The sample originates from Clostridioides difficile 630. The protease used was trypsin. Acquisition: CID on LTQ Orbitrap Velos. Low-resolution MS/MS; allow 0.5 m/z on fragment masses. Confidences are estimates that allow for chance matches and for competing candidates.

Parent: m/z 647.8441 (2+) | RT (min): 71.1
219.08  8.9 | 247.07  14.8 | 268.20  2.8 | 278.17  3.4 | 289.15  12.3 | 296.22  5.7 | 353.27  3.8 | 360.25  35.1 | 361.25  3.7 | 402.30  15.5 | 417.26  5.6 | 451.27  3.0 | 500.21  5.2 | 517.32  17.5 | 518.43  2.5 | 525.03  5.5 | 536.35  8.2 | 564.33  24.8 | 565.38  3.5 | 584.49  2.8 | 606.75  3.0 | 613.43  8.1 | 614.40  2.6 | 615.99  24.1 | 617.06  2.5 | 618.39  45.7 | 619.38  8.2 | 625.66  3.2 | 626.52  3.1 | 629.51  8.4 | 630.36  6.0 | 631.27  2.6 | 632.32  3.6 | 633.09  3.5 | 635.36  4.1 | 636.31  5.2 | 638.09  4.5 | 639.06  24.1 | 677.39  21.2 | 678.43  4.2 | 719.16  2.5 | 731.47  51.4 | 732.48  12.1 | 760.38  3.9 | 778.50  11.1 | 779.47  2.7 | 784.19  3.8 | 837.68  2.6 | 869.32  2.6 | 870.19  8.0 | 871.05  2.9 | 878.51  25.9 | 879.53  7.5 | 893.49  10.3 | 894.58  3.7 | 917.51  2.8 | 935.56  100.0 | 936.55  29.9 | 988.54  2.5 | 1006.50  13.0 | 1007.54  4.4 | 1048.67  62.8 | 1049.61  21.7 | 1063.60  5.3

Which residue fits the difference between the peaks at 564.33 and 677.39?
The difference is 113.06, which corresponds to leucine or isoleucine (L/I), residue mass 113.08.

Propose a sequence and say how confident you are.
M[+15.9949]VLGFLTDIGGR, 99%

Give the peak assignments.
219.08 a2+ | 247.07 b2+ | 289.15 y3+ | 360.25 b3+ | 361.25 b3+ iso1 | 402.30 y4+ | 417.26 b4+ | 500.21 y5-NH3+ | 517.32 y5+ | 518.43 y5+ iso1 | 525.03 y10++ | 536.35 a5+ | 564.33 b5+ | 565.38 b5+ iso1 | 618.39 y6+ | 619.38 y6+ iso1 | 639.06 parent-H2O++ | 677.39 b6+ | 678.43 b6+ iso1 | 731.47 y7+ | 732.48 y7+ iso1 | 760.38 b7-H2O+ | 778.50 b7+ | 779.47 b7+ iso1 | 878.51 y8+ | 879.53 y8+ iso1 | 893.49 b8+ | 894.58 b8+ iso1 | 917.51 y9-H2O+ | 935.56 y9+ | 936.55 y9+ iso1 | 988.54 b9-H2O+ | 1006.50 b9+ | 1007.54 b9+ iso1 | 1048.67 y10+ | 1049.61 y10+ iso1 | 1063.60 b10+

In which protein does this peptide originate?
Phosphoenolpyruvate-protein phosphotransferase (ptsI, Q183J1), residues 174 to 185.